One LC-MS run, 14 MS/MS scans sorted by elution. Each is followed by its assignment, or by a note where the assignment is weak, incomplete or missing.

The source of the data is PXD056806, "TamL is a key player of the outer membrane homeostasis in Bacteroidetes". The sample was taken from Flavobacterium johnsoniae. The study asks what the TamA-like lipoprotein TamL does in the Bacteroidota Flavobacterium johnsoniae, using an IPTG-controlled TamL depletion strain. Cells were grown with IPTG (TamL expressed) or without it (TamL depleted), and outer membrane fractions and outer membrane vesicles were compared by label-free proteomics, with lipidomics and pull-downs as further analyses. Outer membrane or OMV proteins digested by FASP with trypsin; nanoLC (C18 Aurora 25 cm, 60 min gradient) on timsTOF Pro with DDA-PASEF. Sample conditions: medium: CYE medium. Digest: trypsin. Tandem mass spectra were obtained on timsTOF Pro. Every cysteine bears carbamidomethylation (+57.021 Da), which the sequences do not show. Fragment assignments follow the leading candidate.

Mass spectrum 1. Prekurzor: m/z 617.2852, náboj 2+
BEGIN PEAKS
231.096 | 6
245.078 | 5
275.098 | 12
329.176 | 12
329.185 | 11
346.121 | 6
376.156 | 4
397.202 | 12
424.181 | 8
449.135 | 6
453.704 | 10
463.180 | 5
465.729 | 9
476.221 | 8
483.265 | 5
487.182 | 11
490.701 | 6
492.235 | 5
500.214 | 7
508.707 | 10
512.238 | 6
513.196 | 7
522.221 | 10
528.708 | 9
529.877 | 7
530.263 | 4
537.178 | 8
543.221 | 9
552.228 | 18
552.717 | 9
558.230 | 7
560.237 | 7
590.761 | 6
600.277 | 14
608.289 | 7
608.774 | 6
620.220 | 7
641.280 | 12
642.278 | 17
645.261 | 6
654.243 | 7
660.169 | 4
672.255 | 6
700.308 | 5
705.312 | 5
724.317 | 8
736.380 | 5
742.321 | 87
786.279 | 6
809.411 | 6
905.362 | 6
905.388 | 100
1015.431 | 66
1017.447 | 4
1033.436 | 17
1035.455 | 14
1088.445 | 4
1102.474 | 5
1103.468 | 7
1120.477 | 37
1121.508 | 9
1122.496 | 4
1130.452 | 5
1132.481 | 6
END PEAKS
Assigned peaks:
397.202  y3
512.238  y4
641.280  y5
742.321  y6
905.388  y7
1033.436  y8
1120.477  y9
329.185  b3
724.317  y6-H2O
1015.431  y8-H2O
508.707  y8-NH3++
1102.474  y9-H2O
1103.468  y9-NH3
552.228  y9-NH3++
705.312  b6-NH3
608.289  p-H2O++
608.774  p-NH3++
231.096  internal-TE
245.078  internal-ED
346.121  internal-TED
522.221  internal-QYTE
Ranked matches:
1. LSQYTEDYSK | near certain
PTMs: none
Chemical formula: C54H80N12O21
Share of listed intensity explained: 58%

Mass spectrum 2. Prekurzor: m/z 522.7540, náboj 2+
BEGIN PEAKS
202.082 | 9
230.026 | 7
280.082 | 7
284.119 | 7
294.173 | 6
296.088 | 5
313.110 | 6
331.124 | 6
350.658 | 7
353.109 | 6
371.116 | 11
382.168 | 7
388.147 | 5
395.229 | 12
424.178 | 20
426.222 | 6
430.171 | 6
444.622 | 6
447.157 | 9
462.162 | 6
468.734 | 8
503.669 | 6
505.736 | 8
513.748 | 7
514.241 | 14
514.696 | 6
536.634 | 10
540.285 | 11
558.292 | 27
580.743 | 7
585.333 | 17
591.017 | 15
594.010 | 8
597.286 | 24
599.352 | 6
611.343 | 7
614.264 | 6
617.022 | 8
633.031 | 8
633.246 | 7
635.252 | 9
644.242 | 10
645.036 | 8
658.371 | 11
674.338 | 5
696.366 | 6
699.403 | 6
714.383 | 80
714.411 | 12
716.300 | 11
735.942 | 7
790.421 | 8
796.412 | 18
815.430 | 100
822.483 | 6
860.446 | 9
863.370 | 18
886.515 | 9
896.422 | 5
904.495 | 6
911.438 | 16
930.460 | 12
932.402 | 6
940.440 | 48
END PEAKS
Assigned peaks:
395.229  y3
558.292  y4
714.383  y6
815.430  y7
930.460  y8
331.124  b3
388.147  b4
540.285  y4-H2O
696.366  y6-H2O
371.116  b4-NH3
633.246  b6-NH3
202.082  a2
513.748  p-H2O++
514.241  p-NH3++
Ranked matches:
1. NDTGVYTFK | near certain
PTMs: none
Chemical formula: C47H69N11O16
Share of listed intensity explained: 39%

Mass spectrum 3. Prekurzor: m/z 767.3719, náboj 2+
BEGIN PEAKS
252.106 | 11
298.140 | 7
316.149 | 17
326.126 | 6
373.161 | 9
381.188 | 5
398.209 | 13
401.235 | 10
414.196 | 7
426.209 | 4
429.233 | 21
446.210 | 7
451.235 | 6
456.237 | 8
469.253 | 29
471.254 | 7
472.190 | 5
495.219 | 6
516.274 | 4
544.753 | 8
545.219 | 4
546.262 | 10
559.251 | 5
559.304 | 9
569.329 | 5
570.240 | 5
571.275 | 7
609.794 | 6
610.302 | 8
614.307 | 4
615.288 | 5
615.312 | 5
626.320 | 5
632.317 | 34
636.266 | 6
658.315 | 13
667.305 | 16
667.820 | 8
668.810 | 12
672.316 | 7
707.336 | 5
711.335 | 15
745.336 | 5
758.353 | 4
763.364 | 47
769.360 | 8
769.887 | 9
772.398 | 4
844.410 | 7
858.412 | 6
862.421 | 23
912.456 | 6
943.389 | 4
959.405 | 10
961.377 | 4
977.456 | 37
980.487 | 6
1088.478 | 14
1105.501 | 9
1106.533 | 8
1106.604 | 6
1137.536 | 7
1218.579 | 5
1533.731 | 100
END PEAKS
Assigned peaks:
398.209  y3
469.253  y4
632.317  y5
763.364  y6
862.421  y7
977.456  y8
1105.501  y9
1218.579  y10
609.794  y10++
667.305  y11++
316.149  b3
429.233  b4
672.316  b6
381.188  y3-NH3
615.288  y5-NH3
1088.478  y9-NH3
544.753  y9-NH3++
658.315  y11-H2O++
298.140  b3-H2O
401.235  a4
758.353  p-H2O++
1533.731  p
252.106  internal-HN
Ranked matches:
1. LSDLQDVMYAHNK | near certain
PTMs: none
Chemical formula: C66H104N18O22S
Share of listed intensity explained: 62%

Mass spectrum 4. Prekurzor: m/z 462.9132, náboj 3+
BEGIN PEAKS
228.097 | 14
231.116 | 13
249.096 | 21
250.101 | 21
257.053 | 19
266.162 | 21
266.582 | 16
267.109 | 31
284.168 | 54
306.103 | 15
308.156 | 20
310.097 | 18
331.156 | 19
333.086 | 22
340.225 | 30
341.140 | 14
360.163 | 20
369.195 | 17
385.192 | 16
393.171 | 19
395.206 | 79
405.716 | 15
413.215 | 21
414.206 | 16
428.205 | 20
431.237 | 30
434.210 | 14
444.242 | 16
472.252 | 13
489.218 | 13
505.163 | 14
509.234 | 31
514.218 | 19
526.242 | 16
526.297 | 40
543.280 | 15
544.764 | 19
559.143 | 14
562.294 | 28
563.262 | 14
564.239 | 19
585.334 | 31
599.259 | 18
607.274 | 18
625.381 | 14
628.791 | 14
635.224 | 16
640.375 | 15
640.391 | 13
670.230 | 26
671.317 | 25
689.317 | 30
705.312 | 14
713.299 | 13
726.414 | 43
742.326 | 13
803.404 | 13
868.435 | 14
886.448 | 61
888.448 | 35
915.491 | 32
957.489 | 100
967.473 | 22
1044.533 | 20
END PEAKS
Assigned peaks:
431.237  y3
689.317  y5
915.491  y7
1044.533  y8
585.334  b5
414.206  y3-NH3
671.317  y5-H2O
Ranked matches:
1. ITQEIIEEHFK | very likely
PTMs: none
Chemical formula: C63H99N15O20
Share of listed intensity explained: 12%

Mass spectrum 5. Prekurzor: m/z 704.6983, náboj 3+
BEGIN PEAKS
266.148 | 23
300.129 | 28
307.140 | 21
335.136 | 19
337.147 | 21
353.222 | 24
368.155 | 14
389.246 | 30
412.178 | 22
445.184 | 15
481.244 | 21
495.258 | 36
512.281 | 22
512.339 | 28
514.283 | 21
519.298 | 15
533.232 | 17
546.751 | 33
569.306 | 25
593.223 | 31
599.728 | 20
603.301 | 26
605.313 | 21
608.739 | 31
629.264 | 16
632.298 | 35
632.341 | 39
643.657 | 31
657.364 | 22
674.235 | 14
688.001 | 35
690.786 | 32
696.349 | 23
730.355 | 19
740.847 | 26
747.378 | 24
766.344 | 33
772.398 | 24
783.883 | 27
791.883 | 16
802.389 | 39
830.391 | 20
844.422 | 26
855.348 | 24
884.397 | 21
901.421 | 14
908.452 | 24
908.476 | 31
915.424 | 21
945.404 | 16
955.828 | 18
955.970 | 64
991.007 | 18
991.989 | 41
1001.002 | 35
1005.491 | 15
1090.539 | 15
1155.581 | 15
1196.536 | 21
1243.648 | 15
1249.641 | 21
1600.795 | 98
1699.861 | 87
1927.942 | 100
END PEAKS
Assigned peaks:
389.246  y3
632.341  y5
908.476  y7
772.398  y13++
1600.795  y14
1699.861  y15
1927.942  y17
512.281  b5
569.306  b6
1249.641  y11-NH3
791.883  y14-H2O++
955.970  y17-NH3++
991.007  y18-H2O++
495.258  b5-NH3
300.129  internal-ANN
335.136  internal-GYN
Ranked matches:
1. LANNVGYNLTGSYLNEKNK | very likely
PTMs: none
Chemical formula: C92H146N26O31
Share of listed intensity explained: 37%

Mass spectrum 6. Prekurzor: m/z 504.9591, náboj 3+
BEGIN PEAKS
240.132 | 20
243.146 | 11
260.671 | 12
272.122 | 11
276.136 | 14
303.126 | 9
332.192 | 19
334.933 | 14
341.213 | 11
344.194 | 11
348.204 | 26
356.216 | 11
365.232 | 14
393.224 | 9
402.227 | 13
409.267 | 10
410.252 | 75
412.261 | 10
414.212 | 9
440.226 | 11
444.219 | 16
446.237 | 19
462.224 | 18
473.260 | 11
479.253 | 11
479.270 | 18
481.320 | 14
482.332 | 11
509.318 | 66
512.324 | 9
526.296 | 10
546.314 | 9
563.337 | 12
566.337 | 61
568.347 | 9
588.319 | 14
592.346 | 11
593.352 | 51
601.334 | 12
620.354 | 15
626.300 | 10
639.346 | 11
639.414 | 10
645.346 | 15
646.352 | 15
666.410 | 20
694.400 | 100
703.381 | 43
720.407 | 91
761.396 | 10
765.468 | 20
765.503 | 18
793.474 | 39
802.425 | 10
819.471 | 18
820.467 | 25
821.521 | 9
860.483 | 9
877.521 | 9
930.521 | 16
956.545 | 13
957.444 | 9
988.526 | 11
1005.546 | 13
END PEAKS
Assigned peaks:
332.192  y3
479.270  y4
240.132  y4++
592.346  y5
720.407  y6
819.471  y7
410.252  b4
509.318  b5
566.337  b6
694.400  b7
793.474  b8
703.381  y6-NH3
930.521  y8-NH3
393.224  b4-NH3
666.410  a7
765.468  a8
446.237  internal-QIFG
Ranked matches:
1. RVPGVGQVQIFGQK | near certain
PTMs: none
Chemical formula: C68H113N21O18
Share of listed intensity explained: 51%

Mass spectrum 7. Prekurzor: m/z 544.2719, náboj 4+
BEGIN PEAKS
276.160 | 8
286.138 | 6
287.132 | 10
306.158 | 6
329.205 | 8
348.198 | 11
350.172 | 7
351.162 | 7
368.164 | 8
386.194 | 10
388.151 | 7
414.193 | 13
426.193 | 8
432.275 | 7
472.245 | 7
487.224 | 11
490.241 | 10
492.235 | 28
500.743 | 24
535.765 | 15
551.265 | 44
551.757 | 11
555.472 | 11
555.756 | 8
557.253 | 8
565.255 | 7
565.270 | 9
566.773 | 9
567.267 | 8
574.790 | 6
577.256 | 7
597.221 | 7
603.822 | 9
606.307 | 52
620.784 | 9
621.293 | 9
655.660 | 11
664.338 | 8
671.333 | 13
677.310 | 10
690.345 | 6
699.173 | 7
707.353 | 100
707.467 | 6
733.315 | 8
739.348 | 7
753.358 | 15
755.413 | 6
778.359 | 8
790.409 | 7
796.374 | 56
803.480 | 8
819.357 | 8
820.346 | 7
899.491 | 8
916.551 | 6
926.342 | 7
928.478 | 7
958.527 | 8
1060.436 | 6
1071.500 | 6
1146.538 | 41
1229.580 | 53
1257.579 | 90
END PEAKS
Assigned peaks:
276.160  y2
606.307  y6
707.353  y7
796.374  b7
565.270  b9++
1257.579  b10
899.491  y9-H2O
778.359  b7-H2O
620.784  b10-NH3++
1229.580  a10
Ranked matches:
1. GVTHYTHWFQPLTGTTAEK | very likely
PTMs: none
Chemical formula: C100H144N26O29
Share of listed intensity explained: 42%

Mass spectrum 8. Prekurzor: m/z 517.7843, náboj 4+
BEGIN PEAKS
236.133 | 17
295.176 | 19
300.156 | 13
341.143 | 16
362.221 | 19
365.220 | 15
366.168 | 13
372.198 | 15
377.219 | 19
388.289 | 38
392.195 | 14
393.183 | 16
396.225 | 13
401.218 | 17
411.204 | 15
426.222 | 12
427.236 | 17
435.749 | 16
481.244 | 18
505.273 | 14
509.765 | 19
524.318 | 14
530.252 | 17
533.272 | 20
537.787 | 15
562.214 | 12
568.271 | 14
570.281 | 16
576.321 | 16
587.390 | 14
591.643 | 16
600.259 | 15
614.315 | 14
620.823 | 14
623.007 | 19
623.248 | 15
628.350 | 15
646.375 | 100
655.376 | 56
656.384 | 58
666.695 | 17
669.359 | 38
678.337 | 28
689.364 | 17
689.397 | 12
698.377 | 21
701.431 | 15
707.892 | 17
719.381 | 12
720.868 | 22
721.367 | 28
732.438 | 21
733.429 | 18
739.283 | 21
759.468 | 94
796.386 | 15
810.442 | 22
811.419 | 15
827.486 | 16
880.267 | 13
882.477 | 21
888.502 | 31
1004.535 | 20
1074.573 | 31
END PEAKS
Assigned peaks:
388.289  y3
646.375  y5
759.468  y6
888.502  y7
1074.573  y9
537.787  y9++
655.376  b6
435.749  y7-H2O++
698.377  y12-H2O++
300.156  internal-LAD
341.143  internal-NPE
Ranked matches:
1. ALIKDNPELADELEEKIK | very likely
PTMs: none
Chemical formula: C91H154N22O32
Share of listed intensity explained: 31%

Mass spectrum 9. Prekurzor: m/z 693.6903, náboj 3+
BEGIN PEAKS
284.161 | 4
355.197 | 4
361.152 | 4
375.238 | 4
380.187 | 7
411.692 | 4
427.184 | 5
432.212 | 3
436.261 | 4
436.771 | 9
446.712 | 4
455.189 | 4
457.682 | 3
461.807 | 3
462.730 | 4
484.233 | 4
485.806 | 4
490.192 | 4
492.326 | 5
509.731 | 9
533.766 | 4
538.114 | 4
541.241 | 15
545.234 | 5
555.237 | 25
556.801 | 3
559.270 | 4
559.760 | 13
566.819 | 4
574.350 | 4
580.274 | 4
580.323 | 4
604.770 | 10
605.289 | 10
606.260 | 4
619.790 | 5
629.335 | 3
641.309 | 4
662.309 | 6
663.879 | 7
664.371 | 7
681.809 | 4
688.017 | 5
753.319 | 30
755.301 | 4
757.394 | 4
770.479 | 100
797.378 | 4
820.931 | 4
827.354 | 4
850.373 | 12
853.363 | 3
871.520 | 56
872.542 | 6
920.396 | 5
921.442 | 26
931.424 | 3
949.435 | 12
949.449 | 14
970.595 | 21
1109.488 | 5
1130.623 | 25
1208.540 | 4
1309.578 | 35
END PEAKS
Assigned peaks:
574.350  y5
770.479  y7
871.520  y8
436.261  y8++
970.595  y9
485.806  y9++
1130.623  y10
663.879  y12++
820.931  y15++
753.319  b7
850.373  b8
949.435  b9
1109.488  b10
555.237  b10++
1208.540  b11
604.770  b11++
1309.578  b12
556.801  y10-H2O++
931.424  b9-H2O
921.442  a9
688.017  p-NH3+++
284.161  internal-PVS
361.152  internal-CVT
Ranked matches:
1. MIHGPGCPVCVTPVSLINK | very likely
PTMs: only the fixed ones
Chemical formula: C90H151N25O25S3
Share of listed intensity explained: 65%

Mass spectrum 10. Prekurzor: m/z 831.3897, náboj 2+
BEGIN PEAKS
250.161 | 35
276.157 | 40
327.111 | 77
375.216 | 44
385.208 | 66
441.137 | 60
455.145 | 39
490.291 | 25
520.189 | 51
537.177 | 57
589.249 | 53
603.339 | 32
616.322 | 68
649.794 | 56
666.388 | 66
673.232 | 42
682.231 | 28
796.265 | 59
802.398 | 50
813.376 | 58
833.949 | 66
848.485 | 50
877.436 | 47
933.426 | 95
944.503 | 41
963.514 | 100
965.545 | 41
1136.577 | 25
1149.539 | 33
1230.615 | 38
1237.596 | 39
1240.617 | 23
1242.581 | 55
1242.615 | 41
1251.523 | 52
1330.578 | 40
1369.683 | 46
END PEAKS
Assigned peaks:
276.157  y2
375.216  y3
848.485  y7
1240.617  y10
1369.683  y11
537.177  b4
944.503  y8-H2O
682.231  b5-H2O
796.265  b6-H2O
Ranked matches:
1. EYEDYNFVQVVEK | near certain
PTMs: none
Chemical formula: C76H108N16O26
Share of listed intensity explained: 21%

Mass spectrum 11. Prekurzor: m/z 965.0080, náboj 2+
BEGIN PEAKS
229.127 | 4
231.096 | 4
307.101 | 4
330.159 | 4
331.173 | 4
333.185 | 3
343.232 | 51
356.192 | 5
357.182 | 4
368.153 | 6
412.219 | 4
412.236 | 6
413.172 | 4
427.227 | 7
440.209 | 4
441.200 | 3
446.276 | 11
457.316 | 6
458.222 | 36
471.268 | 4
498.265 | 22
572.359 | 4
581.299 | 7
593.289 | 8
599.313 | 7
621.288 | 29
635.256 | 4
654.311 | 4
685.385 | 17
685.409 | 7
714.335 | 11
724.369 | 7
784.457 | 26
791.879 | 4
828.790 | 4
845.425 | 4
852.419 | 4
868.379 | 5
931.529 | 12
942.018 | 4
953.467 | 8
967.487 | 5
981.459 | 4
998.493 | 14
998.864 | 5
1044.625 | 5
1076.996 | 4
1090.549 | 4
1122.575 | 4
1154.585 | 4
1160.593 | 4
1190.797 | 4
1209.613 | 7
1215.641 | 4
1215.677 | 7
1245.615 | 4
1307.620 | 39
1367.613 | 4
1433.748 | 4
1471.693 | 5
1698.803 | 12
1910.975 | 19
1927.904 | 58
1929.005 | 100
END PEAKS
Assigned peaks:
343.232  y3
685.385  y6
784.457  y7
931.529  y8
1044.625  y9
1215.677  y11
356.192  b3
427.227  b4
498.265  b5
599.313  b6
714.335  b7
998.493  b10
581.299  b6-H2O
868.379  b9-NH3
981.459  b10-NH3
1929.005  p
440.209  internal-NDIP
Ranked matches:
1. IQNAATDGNIFVNDIPVK | near certain
PTMs: none
Chemical formula: C85H137N23O28
Share of listed intensity explained: 44%

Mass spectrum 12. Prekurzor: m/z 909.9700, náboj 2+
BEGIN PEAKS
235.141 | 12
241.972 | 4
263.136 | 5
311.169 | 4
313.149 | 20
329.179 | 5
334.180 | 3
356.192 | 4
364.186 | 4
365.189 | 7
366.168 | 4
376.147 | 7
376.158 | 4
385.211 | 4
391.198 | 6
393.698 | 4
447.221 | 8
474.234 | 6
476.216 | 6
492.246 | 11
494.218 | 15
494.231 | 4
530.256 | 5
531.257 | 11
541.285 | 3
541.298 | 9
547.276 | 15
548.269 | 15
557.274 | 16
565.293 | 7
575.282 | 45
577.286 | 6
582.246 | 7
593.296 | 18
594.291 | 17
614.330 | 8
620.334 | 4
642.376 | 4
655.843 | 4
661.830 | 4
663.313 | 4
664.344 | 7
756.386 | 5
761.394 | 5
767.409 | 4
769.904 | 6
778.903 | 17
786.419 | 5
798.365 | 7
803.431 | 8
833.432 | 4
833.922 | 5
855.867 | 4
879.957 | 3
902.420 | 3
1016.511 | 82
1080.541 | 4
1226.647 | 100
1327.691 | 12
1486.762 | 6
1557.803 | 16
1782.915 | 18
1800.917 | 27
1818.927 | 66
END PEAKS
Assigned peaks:
756.386  y6
1016.511  y8
565.293  y9++
1226.647  y10
1327.691  y11
664.344  y11++
778.903  y14++
263.136  b2
334.180  b3
391.198  b4
492.246  b5
593.296  b6
803.431  b8
902.420  y7-NH3
655.843  y11-NH3++
769.904  y14-H2O++
474.234  b5-H2O
575.282  b6-H2O
235.141  a2
1818.927  p
Ranked matches:
1. YVAGTTPIPYDFYLAK | near certain
PTMs: none
Chemical formula: C89H127N17O24
Share of listed intensity explained: 55%

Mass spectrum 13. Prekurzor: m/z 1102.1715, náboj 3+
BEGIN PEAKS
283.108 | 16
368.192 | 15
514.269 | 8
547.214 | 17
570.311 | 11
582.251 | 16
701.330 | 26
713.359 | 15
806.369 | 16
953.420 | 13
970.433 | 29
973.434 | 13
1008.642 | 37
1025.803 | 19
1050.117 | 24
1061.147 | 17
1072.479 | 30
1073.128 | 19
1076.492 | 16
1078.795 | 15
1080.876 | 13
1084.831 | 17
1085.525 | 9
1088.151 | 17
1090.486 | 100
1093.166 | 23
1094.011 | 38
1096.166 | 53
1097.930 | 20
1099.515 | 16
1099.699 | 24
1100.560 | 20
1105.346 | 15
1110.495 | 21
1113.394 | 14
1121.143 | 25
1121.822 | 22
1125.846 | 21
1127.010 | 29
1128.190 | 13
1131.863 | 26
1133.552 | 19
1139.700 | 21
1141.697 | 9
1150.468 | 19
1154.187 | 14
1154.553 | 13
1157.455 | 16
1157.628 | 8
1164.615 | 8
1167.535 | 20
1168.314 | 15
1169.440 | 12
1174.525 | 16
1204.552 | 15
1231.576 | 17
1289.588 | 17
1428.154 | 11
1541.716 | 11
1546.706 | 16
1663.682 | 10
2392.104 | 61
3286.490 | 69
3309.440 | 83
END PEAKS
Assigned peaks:
1094.011  y19++
1167.535  y20++
1231.576  y22++
582.251  b6
953.420  b10-H2O
1096.166  p-H2O+++
Ranked matches:
1. (pyro)-QNGLGEFNAGFGDQLYMVEERPADNHLDGK | toss-up

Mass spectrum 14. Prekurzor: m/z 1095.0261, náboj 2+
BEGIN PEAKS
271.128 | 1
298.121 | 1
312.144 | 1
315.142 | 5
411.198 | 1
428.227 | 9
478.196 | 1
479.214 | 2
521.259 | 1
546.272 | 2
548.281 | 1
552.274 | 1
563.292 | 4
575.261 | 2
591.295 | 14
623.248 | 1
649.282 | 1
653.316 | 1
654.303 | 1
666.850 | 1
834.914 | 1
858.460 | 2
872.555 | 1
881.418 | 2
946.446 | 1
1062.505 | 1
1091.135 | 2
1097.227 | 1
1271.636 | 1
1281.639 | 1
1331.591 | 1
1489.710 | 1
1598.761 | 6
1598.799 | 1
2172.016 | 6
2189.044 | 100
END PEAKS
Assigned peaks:
552.274  y4
653.316  y5
1331.591  y11
1598.761  y14
881.418  y15++
315.142  b2
428.227  b3
591.295  b4
858.460  b7
298.121  b2-NH3
411.198  b3-NH3
2189.044  p
Ranked matches:
1. WQIYPGIDASYELTEEFK | very likely
PTMs: none
Chemical formula: C103H145N21O32
Share of listed intensity explained: 79%